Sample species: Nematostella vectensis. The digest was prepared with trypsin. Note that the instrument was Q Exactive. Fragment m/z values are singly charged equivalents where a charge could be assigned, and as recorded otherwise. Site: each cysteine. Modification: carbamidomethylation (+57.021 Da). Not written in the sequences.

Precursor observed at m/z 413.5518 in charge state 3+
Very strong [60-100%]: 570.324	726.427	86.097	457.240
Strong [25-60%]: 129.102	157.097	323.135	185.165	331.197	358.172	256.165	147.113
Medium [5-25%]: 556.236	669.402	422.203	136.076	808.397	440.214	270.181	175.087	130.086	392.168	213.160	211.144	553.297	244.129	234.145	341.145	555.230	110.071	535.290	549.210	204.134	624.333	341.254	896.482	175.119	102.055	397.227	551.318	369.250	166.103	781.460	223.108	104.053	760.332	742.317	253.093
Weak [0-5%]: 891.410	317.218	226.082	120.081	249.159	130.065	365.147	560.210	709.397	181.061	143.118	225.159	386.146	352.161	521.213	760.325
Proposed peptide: ENVDHVTIPSK
Posterior probability: 0.99
Modifications: none
Error: +2.7 ppm
Intensity explained: 29%
Cleavages seen: 5 of 10
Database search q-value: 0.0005
Stretches of unproven order: E1-V3, H5-I8
Assigned peaks:
mz,ion
147.11,y1
234.15,y2
331.20,y3
166.10,y3++
781.46,y7
896.48,y8
129.10,y1-H2O
130.09,y1-NH3
157.10,y3-H2O++
226.08,b2-H2O
102.06,a1
352.16,internal VDH
86.10,immonium L/I
110.07,immonium H